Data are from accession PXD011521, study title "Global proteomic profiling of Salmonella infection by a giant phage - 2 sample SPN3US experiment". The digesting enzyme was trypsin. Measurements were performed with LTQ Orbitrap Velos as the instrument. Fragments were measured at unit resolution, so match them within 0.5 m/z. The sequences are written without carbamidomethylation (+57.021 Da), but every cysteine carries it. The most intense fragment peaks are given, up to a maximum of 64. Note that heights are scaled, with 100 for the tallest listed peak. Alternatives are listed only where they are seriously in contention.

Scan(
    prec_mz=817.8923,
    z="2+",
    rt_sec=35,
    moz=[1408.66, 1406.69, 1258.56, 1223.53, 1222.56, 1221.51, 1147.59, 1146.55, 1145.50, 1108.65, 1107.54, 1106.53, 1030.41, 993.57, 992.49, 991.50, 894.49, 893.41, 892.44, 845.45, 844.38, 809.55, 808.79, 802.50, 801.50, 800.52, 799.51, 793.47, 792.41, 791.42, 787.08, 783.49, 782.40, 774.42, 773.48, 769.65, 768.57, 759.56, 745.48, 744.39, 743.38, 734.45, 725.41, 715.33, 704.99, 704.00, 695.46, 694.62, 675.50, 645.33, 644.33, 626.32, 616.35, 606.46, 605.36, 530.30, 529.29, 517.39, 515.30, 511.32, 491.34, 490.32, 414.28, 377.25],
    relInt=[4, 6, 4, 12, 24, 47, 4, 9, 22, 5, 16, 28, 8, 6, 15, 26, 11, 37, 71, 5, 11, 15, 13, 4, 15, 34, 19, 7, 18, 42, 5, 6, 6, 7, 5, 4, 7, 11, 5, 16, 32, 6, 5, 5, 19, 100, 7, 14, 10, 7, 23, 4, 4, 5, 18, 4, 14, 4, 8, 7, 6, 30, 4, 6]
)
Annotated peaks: y3 377.25, y4 490.32, y5 605.36, y6 734.45, y7 791.42, y8 892.44, y9 991.50, y10 1106.53, y11 1221.51, y12 2+ 675.50, y13 1406.69, y13 2+ 704.00, y14 2+ 768.57, b4 414.28, b5 529.29, b6 644.33, b7 743.38, b8 844.38, b10 1030.41, b11 1145.50, b12 1258.56, y7-H2O 773.48, y7-NH3 774.42, y14-H2O 2+ 759.56, b5-H2O 511.32, b6-H2O 626.32, b7-H2O 725.41, a6 616.35, a7 715.33, precursor-H2O 2+ 808.79, y4 M+1 491.34, b5 M+1 530.30, y5 M+1 606.46, b6 M+1 645.33, b7 M+1 744.39, y7 M+1 792.41, b8 M+1 845.45, y8 M+1 893.41, y9 M+1 992.49, y10 M+1 1107.54, b11 M+1 1146.55, y11 M+1 1222.56
What it could be: {"VEGKDDVTGEDLTTR": "99%"}
PTMs: none
Mass error: -5.8 ppm
Explained intensity: 78%
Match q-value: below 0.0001
Order not shown by the fragments: T13-R15